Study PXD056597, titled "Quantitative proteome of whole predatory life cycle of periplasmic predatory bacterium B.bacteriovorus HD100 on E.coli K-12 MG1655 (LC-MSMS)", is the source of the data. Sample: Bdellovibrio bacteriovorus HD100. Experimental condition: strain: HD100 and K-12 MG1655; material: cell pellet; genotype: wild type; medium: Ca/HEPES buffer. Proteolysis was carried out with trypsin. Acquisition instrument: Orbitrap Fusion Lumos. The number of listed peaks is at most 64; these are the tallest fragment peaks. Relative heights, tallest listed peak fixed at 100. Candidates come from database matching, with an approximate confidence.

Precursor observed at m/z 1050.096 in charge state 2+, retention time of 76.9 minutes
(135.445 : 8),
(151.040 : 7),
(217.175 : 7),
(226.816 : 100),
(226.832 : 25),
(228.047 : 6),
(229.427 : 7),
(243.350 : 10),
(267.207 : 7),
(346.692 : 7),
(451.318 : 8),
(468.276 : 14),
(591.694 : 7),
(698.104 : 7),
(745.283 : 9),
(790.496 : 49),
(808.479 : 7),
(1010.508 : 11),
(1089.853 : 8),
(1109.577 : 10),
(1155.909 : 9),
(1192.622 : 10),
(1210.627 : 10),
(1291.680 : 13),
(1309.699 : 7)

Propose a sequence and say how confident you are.
1. (tmtpro)-YLNGEEVTVPELK(tmtpro) - confident

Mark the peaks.
451.318 y1; 790.496 y4; 468.276 b1; 1010.508 b6; 1109.577 b7; 1210.627 b8; 1309.699 b9; 1192.622 b8-H2O; 1291.680 b9-H2O